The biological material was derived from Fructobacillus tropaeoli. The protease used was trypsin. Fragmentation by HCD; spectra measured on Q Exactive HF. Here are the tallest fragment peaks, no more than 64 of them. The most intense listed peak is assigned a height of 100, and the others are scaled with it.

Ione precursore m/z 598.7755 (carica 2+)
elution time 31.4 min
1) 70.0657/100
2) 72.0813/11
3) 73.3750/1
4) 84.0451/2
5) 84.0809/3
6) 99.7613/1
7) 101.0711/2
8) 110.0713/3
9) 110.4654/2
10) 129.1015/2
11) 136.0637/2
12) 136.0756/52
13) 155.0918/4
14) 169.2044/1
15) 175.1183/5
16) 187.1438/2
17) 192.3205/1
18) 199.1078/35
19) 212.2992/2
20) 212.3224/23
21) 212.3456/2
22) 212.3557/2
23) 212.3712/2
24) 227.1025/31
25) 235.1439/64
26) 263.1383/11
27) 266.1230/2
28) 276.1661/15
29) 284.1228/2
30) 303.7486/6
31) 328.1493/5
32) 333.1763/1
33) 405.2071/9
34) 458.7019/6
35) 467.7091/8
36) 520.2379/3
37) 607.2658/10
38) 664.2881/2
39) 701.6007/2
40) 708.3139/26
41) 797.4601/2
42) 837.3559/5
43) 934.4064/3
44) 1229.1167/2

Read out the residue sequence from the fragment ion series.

The precursor, m/z 598.7755 with charge state 2+, has neutral mass 1195.536 Da.

The y ions, taken from the C-terminus, build up from water plus a proton (19.018):
y1 175.1183: +156.1005 = R
y2 276.1661: +101.0478 = T
y3 405.2071: +129.0410 = E
y4 520.2379: +115.0308 = D
y5 607.2658: +87.0279 = S
y6 708.3139: +101.0481 = T
y7 837.3559: +129.0420 = E
y8 934.4064: +97.0505 = P
From the final y ion to the whole peptide (MH+): 262.14 = maybe V + Y; order not shown

Combined: [262.14 Da]PETSDETR. These steps give only the mass of each gap.

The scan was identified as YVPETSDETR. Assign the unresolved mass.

262.14: YV, 262.132 by calculation
The peptide's calculated mass is 1195.536 Da.

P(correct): 99%
Interpreted peaks: 70.0657 (Imm-P); 72.0813 (Imm-V); 84.0451 (Imm-E-18); 136.0756 (Imm-Y); 175.1183 (y1); 199.1078 (internal-PE-28); 227.1025 (internal-PE); 235.1439 (a2); 263.1383 (b2); 276.1661 (y2); 328.1493 (internal-PET); 405.2071 (y3); 458.7019 (y8-18^2); 467.7091 (y8^2); 520.2379 (y4); 607.2658 (y5); 708.3139 (y6); 837.3559 (y7); 934.4064 (y8)